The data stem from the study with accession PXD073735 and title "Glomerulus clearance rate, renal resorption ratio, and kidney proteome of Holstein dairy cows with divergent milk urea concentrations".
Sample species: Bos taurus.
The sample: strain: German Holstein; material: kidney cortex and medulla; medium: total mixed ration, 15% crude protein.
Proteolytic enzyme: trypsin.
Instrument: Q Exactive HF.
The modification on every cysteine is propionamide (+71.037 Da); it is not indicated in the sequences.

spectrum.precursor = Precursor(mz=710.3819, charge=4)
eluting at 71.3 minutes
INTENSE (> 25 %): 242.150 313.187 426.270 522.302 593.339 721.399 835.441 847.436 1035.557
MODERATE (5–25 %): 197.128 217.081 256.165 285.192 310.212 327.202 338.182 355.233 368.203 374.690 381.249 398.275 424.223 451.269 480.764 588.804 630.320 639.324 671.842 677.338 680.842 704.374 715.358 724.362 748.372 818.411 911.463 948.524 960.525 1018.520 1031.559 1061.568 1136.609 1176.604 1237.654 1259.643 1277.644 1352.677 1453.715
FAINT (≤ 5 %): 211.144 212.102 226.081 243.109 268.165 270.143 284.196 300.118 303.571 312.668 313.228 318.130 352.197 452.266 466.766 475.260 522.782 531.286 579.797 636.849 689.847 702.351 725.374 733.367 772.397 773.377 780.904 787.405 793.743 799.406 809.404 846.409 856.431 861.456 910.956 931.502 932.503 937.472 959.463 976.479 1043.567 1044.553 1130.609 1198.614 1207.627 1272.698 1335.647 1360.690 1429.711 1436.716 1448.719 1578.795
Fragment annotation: 211.144 (IP internal); 212.102 (PN internal); 217.081 (TD internal); 242.150 (b3+); 243.109 (NQ internal); 256.165 (AAL internal); 284.196 (VAI internal); 285.192 (a4+); 300.118 (TDT-H2O internal); 313.187 (b4+); 318.130 (TDT internal); 338.182 (y2+); 355.233 (AVAI internal); 368.203 (PNR internal); 381.249 (VAIP internal); 398.275 (a5+); 426.270 (b5+); 451.269 (y3+); 522.302 (y4+); 593.339 (y5+); 636.849 (b13++); 677.338 (PNRPPD internal); 704.374 (y6-NH3+); 721.399 (y6+); 818.411 (y7-NH3+); 835.441 (y7+); 931.502 (y8-NH3+); 932.503 (y8-NH3+ M+1); 948.524 (y8+); 1035.557 (y9+); 1136.609 (y10+); 1198.614 (y22-NH3++); 1237.654 (y11+); 1272.698 (b13+); 1335.647 (y12-NH3+); 1352.677 (y12+); 1453.715 (y13+)
Ranked matches: {"AAVAIPNRPPDAVLTDTTSLNQAALYR": "99%"}
Monoisotopic mass: 2837.5036 Da
Precursor mass error: -1.8 ppm
Precursor neutral mass: 2837.498 Da
Order not fixed by the main ion series: A1-V3, P6-V13, Y26-R27